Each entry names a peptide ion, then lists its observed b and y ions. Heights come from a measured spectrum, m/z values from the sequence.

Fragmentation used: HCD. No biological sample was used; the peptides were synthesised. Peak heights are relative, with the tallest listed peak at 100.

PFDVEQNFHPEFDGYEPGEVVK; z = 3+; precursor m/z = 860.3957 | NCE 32
147.113	26	y(1)
173.128	1	y(3)++
245.128	39	b(2)
246.181	31	y(2)
345.250	20	y(3)
360.155	100	b(3)
459.224	18	b(4)
474.292	4	y(4)
531.314	4	y(5)
557.751	3	b(9)++
588.266	11	b(5)
606.278	3	b(10)++
628.366	93	y(6)
670.799	4	b(11)++
716.325	8	b(6)
733.346	19	y(13)++
757.409	10	y(7)
801.875	11	y(14)++
830.357	11	b(14)++
830.368	11	b(7)
875.410	4	y(15)++
911.889	3	b(15)++
920.472	5	y(8)
932.431	6	y(16)++
976.410	12	b(16)++
977.494	29	y(9)
996.460	8	y(17)++
1053.447	3	b(18)++
1060.982	16	y(18)++
1092.521	11	y(10)
1110.516	15	y(19)++
1114.495	10	b(9)
1117.969	2	b(19)++
1168.029	29	y(20)++
1239.589	14	y(11)
1241.563	20	y(21)++
1368.632	7	y(12)
1465.685	57	y(13)
1602.743	6	y(14)
1951.813	3	b(16)

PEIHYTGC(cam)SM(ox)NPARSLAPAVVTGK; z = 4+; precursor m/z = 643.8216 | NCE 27
147.113	9	y(1)
204.134	12	y(2)
227.103	12	b(2)
239.126	3	b(4)++
252.163	2	y(5)++
305.182	22	y(3)
320.658	9	b(5)++
336.208	100	y(7)++
340.187	4	b(3)
371.182	16	b(6)++
371.727	7	y(8)++
399.693	5	b(7)++
404.250	16	y(4)
422.922	3	y(13)+++
477.246	20	b(4)
479.708	10	b(8)++
503.319	15	y(5)
523.224	8	b(9)++
544.242	8	b(14)+++
573.252	27	b(15)+++
574.356	15	y(6)
585.354	2	y(12)++
592.303	3	y(17)+++
596.742	6	b(10)++
610.947	5	b(16)+++
633.880	45	y(13)++
634.626	19	b(17)+++
640.309	24	b(5)
644.992	10	y(19)+++
653.763	12	b(11)++
671.409	74	y(7)
690.902	26	y(14)++
723.679	3	b(20)+++
741.357	7	b(6)
742.446	14	y(8)
745.033	2	y(21)+++
764.419	8	y(15)++
782.728	5	y(22)+++
798.378	4	b(7)
807.935	14	y(16)++
825.742	6	y(23)+++
859.375	13	b(15)++
887.951	5	y(17)++
915.917	11	b(16)++
951.435	34	b(17)++
958.409	4	b(8)
966.985	4	y(19)++
1035.480	4	b(19)++
1045.441	3	b(9)
1085.014	2	b(20)++

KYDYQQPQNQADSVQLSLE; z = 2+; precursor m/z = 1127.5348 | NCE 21
148.060	2	y(1)
261.145	6	y(2)
292.166	2	b(2)
348.177	7	y(3)
407.193	4	b(3)
461.261	22	y(4)
570.256	6	b(4)
589.319	41	y(5)
647.297	1	b(10)++
682.815	1	b(11)++
688.388	5	y(6)
698.314	20	b(5)
740.329	1	b(12)++
775.420	6	y(7)
783.845	2	b(13)++
826.373	100	b(6)
833.379	7	b(14)++
890.447	7	y(8)
897.408	26	b(15)++
923.426	3	b(7)
953.950	76	b(16)++
961.484	8	y(9)
997.466	42	b(17)++
1051.484	10	b(8)
1054.008	32	b(18)++
1089.542	6	y(10)
1165.527	7	b(9)
1203.585	5	y(11)
1293.586	10	b(10)
1331.644	1	y(12)
1364.623	9	b(11)
1428.697	53	y(13)
1479.650	9	b(12)
1556.755	7	y(14)
1566.682	3	b(13)
1665.750	21	b(14)
1684.814	2	y(15)
1793.809	9	b(15)
1847.877	1	y(16)
1906.893	2	b(16)
1962.904	1	y(17)

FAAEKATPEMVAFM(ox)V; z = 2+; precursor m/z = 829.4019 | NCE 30
219.113	26	b(2)
265.122	100	y(2)
290.150	7	b(3)
412.190	39	y(3)
419.193	9	b(4)
473.237	6	b(9)++
483.227	16	y(4)
538.758	38	b(10)++
547.287	8	b(5)
582.296	6	y(5)
588.292	49	b(11)++
618.325	19	b(6)
623.810	26	b(12)++
719.372	47	b(7)
939.431	19	y(8)
945.468	17	b(9)
1076.508	31	b(10)
1175.577	25	b(11)
1246.614	29	b(12)
1393.682	10	b(13)

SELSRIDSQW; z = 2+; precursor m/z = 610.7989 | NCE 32
205.097	71	y(1)
217.082	100	b(2)
287.153	1	b(5)++
330.166	9	b(3)
333.156	5	y(2)
401.209	3	b(7)++
417.198	2	b(4)
420.188	2	y(3)
444.725	3	b(8)++
502.762	1	y(8)++
508.754	1	b(9)++
535.215	1	y(4)
573.299	23	b(5)
648.299	1	y(5)
686.383	12	b(6)
801.410	56	b(7)
804.400	6	y(6)
888.442	33	b(8)
891.432	32	y(7)
1004.516	42	y(8)
1016.501	83	b(9)
1133.559	1	y(9)

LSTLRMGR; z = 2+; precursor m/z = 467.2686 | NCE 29
175.119	100	y(1)
201.123	47	b(2)
232.140	14	y(2)
302.171	3	b(3)
316.687	13	y(5)++
363.181	27	y(3)
367.211	17	y(6)++
410.727	44	y(7)++
571.356	13	b(5)
733.414	18	y(6)
759.418	42	b(7)
820.446	16	y(7)